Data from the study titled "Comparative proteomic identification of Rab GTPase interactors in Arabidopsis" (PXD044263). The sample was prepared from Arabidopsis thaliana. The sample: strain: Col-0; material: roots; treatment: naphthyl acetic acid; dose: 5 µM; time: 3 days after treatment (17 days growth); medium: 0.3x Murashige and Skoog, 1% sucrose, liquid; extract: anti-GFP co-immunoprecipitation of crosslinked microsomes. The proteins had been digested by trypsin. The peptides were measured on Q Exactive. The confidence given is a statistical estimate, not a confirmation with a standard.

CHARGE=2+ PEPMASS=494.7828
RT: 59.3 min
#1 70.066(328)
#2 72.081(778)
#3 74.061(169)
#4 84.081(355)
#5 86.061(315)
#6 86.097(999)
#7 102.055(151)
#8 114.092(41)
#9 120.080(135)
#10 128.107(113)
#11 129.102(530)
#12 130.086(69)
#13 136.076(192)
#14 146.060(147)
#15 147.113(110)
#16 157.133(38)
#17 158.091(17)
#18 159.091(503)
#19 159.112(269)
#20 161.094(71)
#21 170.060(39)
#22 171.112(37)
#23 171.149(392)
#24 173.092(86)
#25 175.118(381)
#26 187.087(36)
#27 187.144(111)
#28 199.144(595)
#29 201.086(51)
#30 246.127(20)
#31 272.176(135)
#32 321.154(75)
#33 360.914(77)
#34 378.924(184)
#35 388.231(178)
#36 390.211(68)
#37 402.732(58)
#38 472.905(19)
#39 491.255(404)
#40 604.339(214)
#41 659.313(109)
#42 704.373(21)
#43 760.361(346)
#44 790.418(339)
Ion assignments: y1 = 175.118; y4 = 390.211; y5 = 491.255; y6 = 604.339; y7 = 790.418; b2 = 199.144; y1-NH3 = 158.091; a2 = 171.149; imm. V = 72.081; imm. T = 74.061; imm. L/I = 86.097; imm. W = 159.091
Top hit: VVWITGASR 0.99
Modified residues: none; Chemical formula: C45H73N13O12; Matched intensity: 52%; Bonds covered: 5 of 8; Measured neutral mass: 987.551 Da